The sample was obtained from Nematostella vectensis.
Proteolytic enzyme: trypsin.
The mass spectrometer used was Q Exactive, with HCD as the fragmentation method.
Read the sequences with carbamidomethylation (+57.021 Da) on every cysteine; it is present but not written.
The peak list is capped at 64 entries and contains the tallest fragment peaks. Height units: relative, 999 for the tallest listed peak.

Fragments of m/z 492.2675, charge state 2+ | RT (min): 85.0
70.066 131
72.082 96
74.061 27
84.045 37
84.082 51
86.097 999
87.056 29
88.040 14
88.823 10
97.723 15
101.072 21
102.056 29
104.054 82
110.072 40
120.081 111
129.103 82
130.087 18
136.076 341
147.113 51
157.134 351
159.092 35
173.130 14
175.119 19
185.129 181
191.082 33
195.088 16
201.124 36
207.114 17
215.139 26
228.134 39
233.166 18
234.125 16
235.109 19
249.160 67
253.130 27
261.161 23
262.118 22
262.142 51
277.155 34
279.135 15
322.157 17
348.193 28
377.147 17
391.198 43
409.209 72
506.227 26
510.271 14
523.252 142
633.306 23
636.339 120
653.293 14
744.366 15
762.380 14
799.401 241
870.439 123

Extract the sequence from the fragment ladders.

The precursor at m/z 492.2675 with charge 2+ has a neutral mass of 982.520 Da.

y series | from C-terminus | start H2O + H+ (19.018):
y1 147.113: +128.095 = K
y2 262.142: +115.029 = D
y3 409.209: +147.067 = F
y4 523.252: +114.043 = N
y5 636.339: +113.087 = L/I
y6 799.401: +163.062 = Y
y7 870.439: +71.038 = A
How far from the last y ion to MH+? 113.09 = L/I

The b series goes from the N-terminus, and its starting value is a proton (1.007):
b2 185.129: +184.122 = a gap that could be A + L/I
b3 348.193: +163.064 = Y

This spectrum was matched to LAYLNFDK, which has a computed mass of 982.512 Da. The ladders do not distinguish L from I.

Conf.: 0.99
Annotated peaks: [(86.097, "immonium L/I"), (157.134, "a2"), (136.076, "immonium Y"), (799.401, "y6"), (185.129, "b2"), (523.252, "y4"), (870.439, "y7"), (636.339, "y5"), (120.081, "immonium F"), (129.103, "y1-H2O"), (409.209, "y3"), (249.160, "YL-CO internal"), (147.113, "y1"), (262.142, "y2"), (84.082, "immonium K-NH3"), (391.198, "y3-H2O"), (228.134, "LN internal"), (277.155, "YL internal"), (87.056, "immonium N"), (348.193, "b3"), (506.227, "y4-NH3"), (262.118, "NF internal"), (235.109, "AY internal"), (130.087, "y1-NH3"), (377.147, "NFD internal"), (207.114, "AY-CO internal"), (234.125, "NF-CO internal"), (88.040, "immonium D")]